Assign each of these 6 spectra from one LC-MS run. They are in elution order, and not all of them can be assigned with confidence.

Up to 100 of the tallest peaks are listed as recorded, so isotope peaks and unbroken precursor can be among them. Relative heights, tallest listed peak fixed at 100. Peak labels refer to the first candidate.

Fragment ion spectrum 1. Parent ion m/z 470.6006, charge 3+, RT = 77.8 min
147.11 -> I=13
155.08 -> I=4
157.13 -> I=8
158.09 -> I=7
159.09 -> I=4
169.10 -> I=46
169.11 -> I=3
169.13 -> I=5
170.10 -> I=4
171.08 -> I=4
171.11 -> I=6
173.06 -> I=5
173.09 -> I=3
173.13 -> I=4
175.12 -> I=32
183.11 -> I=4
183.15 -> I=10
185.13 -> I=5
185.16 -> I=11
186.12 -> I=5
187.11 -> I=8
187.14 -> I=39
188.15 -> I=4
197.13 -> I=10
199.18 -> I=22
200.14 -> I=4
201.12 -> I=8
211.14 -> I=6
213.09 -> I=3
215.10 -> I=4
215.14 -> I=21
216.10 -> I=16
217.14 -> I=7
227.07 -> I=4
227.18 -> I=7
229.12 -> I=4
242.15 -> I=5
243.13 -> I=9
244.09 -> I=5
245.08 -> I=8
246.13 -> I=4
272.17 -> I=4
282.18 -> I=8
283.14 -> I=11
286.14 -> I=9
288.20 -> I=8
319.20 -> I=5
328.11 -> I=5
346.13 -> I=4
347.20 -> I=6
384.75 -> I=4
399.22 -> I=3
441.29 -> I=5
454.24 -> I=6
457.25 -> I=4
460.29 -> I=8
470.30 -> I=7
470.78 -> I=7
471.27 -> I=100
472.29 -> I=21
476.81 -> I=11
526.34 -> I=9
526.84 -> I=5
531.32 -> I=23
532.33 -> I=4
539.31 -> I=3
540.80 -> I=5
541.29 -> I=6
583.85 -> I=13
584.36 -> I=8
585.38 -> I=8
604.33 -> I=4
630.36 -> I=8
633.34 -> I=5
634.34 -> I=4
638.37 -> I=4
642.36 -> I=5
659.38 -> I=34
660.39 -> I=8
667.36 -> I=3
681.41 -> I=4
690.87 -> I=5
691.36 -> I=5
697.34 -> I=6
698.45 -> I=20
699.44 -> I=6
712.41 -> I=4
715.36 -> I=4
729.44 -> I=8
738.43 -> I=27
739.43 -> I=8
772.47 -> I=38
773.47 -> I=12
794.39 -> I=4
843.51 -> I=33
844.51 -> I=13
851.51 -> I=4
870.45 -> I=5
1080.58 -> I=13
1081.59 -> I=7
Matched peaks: 158.09 (y1-NH3), 173.06 (b1), 175.12 (y1), 216.10 (a2), 244.09 (b2), 272.17 (y2), 384.75 (y7++), 441.29 (y8++), 476.81 (y9++), 526.34 (y10++), 526.84 (y10++ 13C), 539.31 (y5-NH3), 583.85 (y11++), 584.36 (y11++ 13C), 638.37 (y6-NH3)
Match: [Carbamidomethyl]-DADVALLVGARPR
Confidence in the match: 75%
Other possibilities: D[Carbamidomethyl]ADVALLVGARPR [15%]

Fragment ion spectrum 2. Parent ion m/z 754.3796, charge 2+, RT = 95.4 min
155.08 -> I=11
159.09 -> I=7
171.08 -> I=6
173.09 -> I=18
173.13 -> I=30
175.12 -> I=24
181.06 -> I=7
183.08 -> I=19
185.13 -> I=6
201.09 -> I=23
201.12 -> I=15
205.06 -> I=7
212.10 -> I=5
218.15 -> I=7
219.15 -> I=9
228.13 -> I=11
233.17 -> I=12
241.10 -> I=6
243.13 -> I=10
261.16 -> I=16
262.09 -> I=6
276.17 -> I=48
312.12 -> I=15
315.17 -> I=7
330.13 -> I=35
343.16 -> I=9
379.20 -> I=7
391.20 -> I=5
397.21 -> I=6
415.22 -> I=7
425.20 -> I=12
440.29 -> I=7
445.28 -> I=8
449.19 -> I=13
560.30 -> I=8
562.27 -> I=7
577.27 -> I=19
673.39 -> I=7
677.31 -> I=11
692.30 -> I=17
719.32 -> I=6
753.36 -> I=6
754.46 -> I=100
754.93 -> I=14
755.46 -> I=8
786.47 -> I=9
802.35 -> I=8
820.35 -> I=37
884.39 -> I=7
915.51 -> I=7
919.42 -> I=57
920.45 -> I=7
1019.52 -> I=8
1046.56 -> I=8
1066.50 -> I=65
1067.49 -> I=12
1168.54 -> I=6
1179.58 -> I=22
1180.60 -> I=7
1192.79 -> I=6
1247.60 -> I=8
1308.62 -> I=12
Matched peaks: 173.13 (a2), 201.12 (b2), 218.15 (y2), 315.17 (b3), 445.28 (y4), 560.30 (y5), 673.39 (y6), 786.47 (y7), 915.51 (y8), 1046.56 (y9)
Match: TVNM[Oxidation]MELIN[Deamidated]NIAK
Confidence in the match: 85%

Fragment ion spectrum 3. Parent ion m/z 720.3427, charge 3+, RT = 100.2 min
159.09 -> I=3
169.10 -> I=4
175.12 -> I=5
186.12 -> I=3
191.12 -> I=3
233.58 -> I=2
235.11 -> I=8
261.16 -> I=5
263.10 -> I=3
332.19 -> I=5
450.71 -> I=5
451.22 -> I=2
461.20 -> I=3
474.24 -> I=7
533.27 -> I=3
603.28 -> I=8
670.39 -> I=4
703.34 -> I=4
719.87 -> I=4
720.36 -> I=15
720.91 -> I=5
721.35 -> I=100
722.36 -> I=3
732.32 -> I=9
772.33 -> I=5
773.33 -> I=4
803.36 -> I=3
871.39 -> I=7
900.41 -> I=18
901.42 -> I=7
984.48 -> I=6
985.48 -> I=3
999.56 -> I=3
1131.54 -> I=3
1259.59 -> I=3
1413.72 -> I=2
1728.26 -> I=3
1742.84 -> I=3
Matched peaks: 169.10 (int(PA)), 175.12 (y1), 235.11 (a2), 263.10 (b2), 450.71 (y10++), 474.24 (y6), 603.28 (y7), 732.32 (y8), 772.33 (b7), 803.36 (y9), 871.39 (b8), 900.41 (y10), 901.42 (y10 13C), 984.48 (b9), 985.48 (b9 13C), 1131.54 (b10), 1259.59 (b11)
Match: N[Deamidated]FDGTVHVIFQPAEEGGGGAR
Confidence in the match: 98%

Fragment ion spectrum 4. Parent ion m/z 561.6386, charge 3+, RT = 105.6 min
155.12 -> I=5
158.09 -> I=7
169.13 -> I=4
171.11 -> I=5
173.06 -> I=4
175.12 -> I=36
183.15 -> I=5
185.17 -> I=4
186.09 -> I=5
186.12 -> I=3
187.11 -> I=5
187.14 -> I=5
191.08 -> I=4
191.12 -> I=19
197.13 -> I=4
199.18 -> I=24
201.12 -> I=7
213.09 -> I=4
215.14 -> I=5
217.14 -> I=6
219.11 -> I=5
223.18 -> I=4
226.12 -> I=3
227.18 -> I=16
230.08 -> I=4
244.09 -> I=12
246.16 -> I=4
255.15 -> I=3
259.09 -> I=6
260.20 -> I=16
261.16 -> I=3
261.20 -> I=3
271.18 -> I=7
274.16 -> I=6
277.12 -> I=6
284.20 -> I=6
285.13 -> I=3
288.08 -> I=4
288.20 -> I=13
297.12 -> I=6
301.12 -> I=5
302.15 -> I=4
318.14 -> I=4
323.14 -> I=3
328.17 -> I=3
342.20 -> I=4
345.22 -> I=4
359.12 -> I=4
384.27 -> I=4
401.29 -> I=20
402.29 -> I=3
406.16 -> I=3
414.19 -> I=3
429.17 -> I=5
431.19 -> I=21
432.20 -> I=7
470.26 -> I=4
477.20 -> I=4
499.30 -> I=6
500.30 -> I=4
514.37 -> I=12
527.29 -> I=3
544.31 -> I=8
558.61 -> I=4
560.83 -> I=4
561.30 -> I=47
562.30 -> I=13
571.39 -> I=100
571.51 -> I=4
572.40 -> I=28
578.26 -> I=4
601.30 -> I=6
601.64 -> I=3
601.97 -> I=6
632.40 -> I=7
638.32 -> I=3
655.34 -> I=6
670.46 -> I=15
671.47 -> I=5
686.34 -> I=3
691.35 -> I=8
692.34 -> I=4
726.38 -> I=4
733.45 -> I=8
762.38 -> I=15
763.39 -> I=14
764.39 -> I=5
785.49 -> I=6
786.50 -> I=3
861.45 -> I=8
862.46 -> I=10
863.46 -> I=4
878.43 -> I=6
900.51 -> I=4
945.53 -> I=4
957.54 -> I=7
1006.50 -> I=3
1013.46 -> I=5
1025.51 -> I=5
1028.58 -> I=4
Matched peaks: 158.09 (y1-NH3), 171.11 (int(GL)), 173.06 (int(GD)), 175.12 (y1), 186.09 (int(QG)), 199.18 (a2), 227.18 (b2), 244.09 (int(DQ)), 271.18 (y2-NH3), 284.20 (int(GLL)), 288.08 (int(GDN[Deamidated])), 288.20 (y2), 301.12 (int(DQG)), 342.20 (b3), 359.12 (int(AGDN[Deamidated])), 384.27 (y3-NH3), 401.29 (y3), 402.29 (y3 13C), 429.17 (int(DQGQ)), 470.26 (b4), 514.37 (y4), 527.29 (b5), 571.39 (y5), 572.40 (y5 13C), 638.32 (b6-NH3), 655.34 (b6), 670.46 (y6), 671.47 (y6 13C), 726.38 (b7), 785.49 (y7), 900.51 (y8), 957.54 (y9), 1013.46 (b10), 1028.58 (y10)
Match: LLDQGQAGDN[Deamidated]VGLLLR
Confidence in the match: 99%

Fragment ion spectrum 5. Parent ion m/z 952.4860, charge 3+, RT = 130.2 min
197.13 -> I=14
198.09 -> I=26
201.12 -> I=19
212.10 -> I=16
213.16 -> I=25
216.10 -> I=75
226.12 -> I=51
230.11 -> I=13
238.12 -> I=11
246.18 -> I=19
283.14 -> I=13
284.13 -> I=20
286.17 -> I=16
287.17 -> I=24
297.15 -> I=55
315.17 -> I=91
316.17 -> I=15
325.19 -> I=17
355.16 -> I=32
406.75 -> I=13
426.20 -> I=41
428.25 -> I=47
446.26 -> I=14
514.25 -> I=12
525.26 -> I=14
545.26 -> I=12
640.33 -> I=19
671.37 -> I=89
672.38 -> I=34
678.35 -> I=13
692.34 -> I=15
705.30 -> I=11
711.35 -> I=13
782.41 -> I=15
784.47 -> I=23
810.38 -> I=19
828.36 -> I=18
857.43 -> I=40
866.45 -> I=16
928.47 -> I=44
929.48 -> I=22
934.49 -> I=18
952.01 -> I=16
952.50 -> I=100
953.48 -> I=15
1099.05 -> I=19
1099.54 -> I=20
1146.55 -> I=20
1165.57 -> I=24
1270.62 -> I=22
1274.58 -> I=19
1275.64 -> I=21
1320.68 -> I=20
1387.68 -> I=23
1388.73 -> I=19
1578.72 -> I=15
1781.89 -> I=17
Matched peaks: 198.09 (b2-H2O), 201.12 (int(TV)), 213.16 (int(VI)), 216.10 (b2), 226.12 (int(PQ)), 246.18 (y2), 284.13 (int(GEP)), 287.17 (a3), 297.15 (b3-H2O), 315.17 (b3), 316.17 (b3 13C), 355.16 (int(EPQ)), 426.20 (int(PQEA)), 428.25 (b4), 446.26 (y4), 671.37 (y6), 672.38 (y6 13C), 782.41 (y7-H2O), 857.43 (y8), 928.47 (y9), 929.48 (y9 13C), 1099.05 (y21++), 1099.54 (y21++ 13C), 1146.55 (y11), 1270.62 (y24++), 1274.58 (y12), 1387.68 (y13), 1781.89 (y17)
Match: NTVIVMTSNLGSHIIQSMAGEPQEAVK isolated at M+1
Confidence in the match: 99%

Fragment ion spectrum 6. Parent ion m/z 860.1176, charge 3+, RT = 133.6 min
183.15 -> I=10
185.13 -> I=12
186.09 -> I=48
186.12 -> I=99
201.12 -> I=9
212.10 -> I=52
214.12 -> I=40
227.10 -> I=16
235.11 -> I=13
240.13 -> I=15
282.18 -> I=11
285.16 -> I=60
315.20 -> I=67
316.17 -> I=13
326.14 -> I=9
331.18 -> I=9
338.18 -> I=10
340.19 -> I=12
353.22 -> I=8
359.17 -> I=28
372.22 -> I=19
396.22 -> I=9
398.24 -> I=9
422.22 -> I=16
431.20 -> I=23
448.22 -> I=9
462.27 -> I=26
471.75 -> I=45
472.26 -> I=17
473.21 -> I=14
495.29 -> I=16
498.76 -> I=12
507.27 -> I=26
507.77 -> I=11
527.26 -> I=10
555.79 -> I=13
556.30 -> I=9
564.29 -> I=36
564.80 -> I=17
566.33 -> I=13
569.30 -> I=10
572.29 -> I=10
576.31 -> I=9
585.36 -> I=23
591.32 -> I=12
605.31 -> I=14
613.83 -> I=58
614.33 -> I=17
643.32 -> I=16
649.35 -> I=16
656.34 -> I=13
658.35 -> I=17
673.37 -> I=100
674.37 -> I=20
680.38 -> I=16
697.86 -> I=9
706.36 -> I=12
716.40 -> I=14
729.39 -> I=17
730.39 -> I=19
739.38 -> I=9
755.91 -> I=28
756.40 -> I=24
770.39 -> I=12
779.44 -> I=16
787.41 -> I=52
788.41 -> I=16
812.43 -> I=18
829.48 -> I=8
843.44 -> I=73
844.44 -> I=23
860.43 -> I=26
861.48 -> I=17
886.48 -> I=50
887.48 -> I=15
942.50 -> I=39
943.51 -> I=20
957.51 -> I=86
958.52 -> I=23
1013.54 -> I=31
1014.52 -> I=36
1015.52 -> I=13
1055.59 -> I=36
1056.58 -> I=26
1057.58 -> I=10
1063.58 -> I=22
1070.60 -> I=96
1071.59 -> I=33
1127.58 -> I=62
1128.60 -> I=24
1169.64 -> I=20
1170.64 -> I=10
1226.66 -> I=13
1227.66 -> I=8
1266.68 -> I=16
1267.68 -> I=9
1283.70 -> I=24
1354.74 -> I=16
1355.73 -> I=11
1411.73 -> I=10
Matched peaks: 498.76 (b9-H2O++), 555.79 (b10-NH3++), 564.29 (b10++), 564.80 (b10++ 13C), 576.31 (y10-H2O++), 585.36 (y5), 591.32 (b11-NH3++), 716.40 (y6), 812.43 (b7), 829.48 (y7), 1014.52 (b9), 1015.52 (b9 13C), 1055.59 (y9), 1127.58 (b10), 1128.60 (b10 13C), 1169.64 (y10), 1170.64 (y10 13C), 1266.68 (y11), 1267.68 (y11 13C)
Match: MADK[Carbamidomethyl]PLVMALANPNPEIMPELVK
Confidence in the match: 60%
Other possibilities: [Carbamidomethyl]-MADKPLVMALANPNPEIMPELVK [5%]

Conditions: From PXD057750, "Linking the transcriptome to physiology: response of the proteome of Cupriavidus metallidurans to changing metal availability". Source organism: Cupriavidus metallidurans CH34. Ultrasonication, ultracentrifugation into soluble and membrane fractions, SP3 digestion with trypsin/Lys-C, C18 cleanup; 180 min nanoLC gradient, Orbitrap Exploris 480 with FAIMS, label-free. Sample details: medium: Tris-buffered mineral salt medium with sodium gluconate. The proteins were cleaved with trypsin. Spectra were recorded on Orbitrap Exploris 480 using HCD fragmentation.